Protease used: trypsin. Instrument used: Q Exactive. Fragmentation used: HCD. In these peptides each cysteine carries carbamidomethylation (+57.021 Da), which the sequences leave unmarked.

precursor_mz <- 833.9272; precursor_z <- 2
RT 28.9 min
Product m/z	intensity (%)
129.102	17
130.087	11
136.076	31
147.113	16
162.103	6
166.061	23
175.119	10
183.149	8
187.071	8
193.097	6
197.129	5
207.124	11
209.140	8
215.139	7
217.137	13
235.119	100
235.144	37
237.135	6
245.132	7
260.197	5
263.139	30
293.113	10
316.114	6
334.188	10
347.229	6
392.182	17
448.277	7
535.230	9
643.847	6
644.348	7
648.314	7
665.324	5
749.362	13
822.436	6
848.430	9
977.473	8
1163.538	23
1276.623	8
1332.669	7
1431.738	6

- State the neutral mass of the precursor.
  The neutral mass is 1665.840 Da, from (m/z − 1.00728) × 2.

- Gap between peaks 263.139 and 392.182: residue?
  It works out to 129.043, which fits glutamate (E) (residue mass 129.043).

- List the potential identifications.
  VYEIGKEVTLACER
Confidence: 0.99

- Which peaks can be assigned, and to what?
  y1 (175.119) | y4 (535.230) | y5 (648.314) | y6 (749.362) | y7 (848.430) | y8 (977.473) | b2 (263.139) | b3 (392.182) | b2-H2O (245.132) | a2 (235.144) | imm Y (136.076)

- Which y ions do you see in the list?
  y1, y4, y5, y6, y7 and y8.

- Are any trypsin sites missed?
  1, after K6.